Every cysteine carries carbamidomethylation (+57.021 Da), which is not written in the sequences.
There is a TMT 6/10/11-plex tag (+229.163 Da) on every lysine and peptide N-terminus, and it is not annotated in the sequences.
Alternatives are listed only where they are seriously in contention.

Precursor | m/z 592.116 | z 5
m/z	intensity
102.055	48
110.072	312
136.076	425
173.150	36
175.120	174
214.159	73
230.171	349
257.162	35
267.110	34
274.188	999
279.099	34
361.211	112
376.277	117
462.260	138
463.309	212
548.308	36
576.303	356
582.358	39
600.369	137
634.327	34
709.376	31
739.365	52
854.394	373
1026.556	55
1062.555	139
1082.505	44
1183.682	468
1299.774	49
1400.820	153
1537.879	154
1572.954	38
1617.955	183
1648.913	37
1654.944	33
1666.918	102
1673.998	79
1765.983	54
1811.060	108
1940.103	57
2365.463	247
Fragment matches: 274.188 is y2, 136.076 is immonium Y, 854.394 is b5, 576.303 is b3, 230.171 is whole tag, 110.072 is immonium H, 175.120 is y1, 462.260 is b2, 361.211 is b1, 1811.060 is y12-CH4SO, 1673.998 is y11-CH4SO, 1940.103 is y13-CH4SO, 739.365 is b4, 102.055 is immonium E, 1082.505 is b7, 1572.954 is y10-CH4SO, 548.308 is a3, 257.162 is y2-NH3, 267.110 is internal-EH, 279.099 is internal-YD
Putative peptide: MTNYDVEHTIKKEM[Oxidation]SGDVR
ID confidence: 0.90
Modified residues: oxidation on M14; Share of listed intensity explained: 62%; Bond coverage: 8 of 18; Source protein: Annexin A6 (ANXA6, P08133); Residues: 569-587

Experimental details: Sample organism: Homo sapiens. Proteolytic enzyme: trypsin. Data were collected on Q Exactive HF-X. Peaks come from MaxQuant's processed lists, in which most multiply charged fragments are given as 1+.